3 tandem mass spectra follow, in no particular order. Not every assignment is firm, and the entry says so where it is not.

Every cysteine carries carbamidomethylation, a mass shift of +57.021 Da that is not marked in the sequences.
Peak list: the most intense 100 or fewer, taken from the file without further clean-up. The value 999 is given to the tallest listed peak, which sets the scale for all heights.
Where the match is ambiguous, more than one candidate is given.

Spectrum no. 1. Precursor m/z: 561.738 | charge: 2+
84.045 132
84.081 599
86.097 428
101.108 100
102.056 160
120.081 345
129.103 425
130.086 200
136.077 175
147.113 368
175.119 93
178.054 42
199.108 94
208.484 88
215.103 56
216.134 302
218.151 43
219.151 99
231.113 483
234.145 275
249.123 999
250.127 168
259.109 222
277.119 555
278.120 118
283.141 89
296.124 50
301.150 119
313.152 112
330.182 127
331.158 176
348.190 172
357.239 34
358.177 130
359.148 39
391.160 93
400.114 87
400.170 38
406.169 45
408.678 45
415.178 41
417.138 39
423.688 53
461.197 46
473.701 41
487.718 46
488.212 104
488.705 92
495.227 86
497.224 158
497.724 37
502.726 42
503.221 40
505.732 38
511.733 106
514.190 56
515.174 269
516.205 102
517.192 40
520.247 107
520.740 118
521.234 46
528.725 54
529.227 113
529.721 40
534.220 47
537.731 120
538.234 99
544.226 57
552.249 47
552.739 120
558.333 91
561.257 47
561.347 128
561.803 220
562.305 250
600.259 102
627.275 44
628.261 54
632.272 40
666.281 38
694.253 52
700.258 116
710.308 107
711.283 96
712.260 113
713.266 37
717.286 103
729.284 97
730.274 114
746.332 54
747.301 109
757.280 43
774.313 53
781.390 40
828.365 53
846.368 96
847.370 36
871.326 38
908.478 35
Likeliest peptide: EFVDLM(ox)NSK with an aluminium ion in place of three protons (+23.958 Da) (unlocalised) 90%
Annotated peaks: immonium E-H2O = 84.045, immonium K-NH3 = 84.081, immonium L/I = 86.097, immonium K = 101.108, a1 = 102.056, immonium F = 120.081, y1-H2O = 129.103, y1-NH3 = 130.086, y1 = 147.113, y2-H2O = 216.134, y2 = 234.145, a2 = 249.123, a2 M+1 = 250.127, b2-H2O = 259.109, b2 = 277.119, b2 M+1 = 278.120, y3-H2O = 330.182, y3-NH3 = 331.158, y3 = 348.190, b3-H2O = 358.177, internal D(al)LM(ox) = 400.114, y7-NH3(2+) = 415.178, y7(2+) = 423.688, y8-H2O(2+) = 488.212, y8-NH3(2+) = 488.705, y4 = 495.227, y8(2+) = 497.224, y8(2+) M+1 = 497.724, b4 = 515.174, precursor-H2O(2+) = 552.739, b5 = 628.261, y6-H2O = 729.284, y6-NH3 = 730.274, y6 = 747.301, b6-H2O = 757.280, y7-H2O = 828.365, y7 = 846.368, y7 M+1 = 847.370, b7-H2O = 871.326

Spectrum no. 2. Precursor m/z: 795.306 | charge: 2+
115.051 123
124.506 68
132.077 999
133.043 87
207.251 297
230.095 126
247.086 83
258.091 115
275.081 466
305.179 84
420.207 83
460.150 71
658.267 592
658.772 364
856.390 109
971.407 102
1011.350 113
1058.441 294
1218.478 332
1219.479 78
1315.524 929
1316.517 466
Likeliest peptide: NCPCSDCYLDSAK 99%
Share of listed intensity explained: 73%; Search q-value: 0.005
Annotated peaks: immonium C(cam) = 133.043, internal CP-CO = 230.095, a2 = 247.086, internal CP = 258.091, b2 = 275.081, y3 = 305.179, y4 = 420.207, internal PCSD = 460.150, y11(2+) = 658.267, y11(2+) M+1 = 658.772, y7 = 856.390, y8 = 971.407, y9 = 1058.441, y10 = 1218.478, y10 M+1 = 1219.479, y11 = 1315.524, y11 M+1 = 1316.517

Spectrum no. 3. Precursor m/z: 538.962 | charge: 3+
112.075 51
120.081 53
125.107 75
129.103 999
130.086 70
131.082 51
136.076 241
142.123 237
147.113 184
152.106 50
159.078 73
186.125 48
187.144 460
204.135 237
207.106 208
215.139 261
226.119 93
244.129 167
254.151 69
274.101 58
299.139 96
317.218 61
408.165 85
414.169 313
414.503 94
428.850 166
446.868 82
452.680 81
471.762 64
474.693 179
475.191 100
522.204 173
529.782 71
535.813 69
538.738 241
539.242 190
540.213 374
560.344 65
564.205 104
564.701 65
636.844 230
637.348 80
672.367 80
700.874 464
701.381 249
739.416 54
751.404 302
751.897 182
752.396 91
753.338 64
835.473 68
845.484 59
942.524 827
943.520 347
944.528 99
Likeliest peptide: LTGASDKPGEVS(fo)KLGK 80%; else LTGASDKPGEVSK(fo)LGK 10%
Localization is not certain.
Annotated peaks (best match): y1-H2O = 129.103, y1-NH3 = 130.086, internal TG-CO = 131.082, y1 = 147.113, internal TG = 159.078, y2-H2O = 186.125, a2 = 187.144, y2 = 204.135, b2 = 215.139, internal DK = 244.129, b3-H2O = 254.151, y3 = 317.218, y9(2+) = 471.762, y10(2+) = 535.813, y5 = 560.344, y12(2+) = 636.844, y12(2+) M+1 = 637.348, y13(2+) = 672.367, y14(2+) = 700.874, y14(2+) M+1 = 701.381, y15(2+) = 751.404, y8 = 845.484, y9 = 942.524, y9 M+1 = 943.520, y9 M+2 = 944.528

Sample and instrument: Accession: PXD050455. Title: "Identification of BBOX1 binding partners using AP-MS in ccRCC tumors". The sample derives from Homo sapiens. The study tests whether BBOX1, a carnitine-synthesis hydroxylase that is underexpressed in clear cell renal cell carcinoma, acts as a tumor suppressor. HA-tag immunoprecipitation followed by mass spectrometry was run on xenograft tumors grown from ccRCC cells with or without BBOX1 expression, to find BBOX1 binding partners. Recorded for this sample: material: cell-derived xenograft tumor; extract: HA-agarose immunoprecipitate, tryptic digest. enzyme=trypsin. MS2 spectra: HCD, acquired on Q Exactive HF.